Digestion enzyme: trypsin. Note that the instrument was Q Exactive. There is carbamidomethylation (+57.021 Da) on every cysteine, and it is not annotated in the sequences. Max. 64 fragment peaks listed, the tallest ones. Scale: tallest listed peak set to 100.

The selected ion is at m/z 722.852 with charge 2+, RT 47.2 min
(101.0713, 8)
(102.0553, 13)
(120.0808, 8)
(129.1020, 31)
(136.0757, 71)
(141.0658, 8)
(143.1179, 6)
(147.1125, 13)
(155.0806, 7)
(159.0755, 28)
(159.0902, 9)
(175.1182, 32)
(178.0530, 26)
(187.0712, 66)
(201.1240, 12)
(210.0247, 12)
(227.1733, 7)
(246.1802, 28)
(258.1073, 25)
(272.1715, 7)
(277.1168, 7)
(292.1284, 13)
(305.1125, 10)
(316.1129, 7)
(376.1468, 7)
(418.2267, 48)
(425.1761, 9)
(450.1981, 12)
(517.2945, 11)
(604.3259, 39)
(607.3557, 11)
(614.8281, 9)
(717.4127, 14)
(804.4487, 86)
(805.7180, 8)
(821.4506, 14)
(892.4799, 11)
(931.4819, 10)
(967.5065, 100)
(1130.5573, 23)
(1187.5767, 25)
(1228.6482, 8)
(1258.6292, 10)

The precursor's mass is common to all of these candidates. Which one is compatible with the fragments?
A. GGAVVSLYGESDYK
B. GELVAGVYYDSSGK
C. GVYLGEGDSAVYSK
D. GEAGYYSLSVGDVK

GEAGYYSLSVGDVK (D).

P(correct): 0.99
Ion assignments:
  147.1125 y1
  246.1802 y2
  418.2267 y4
  517.2945 y5
  604.3259 y6
  717.4127 y7
  804.4487 y8
  967.5065 y9
  1130.5573 y10
  1187.5767 y11
  1258.6292 y12
  187.0712 b2
  258.1073 b3
  129.1020 y1-H2O
  159.0755 a2
  201.1240 SL internal
  292.1284 AGY internal
  102.0553 imm(E)
  136.0757 imm(Y)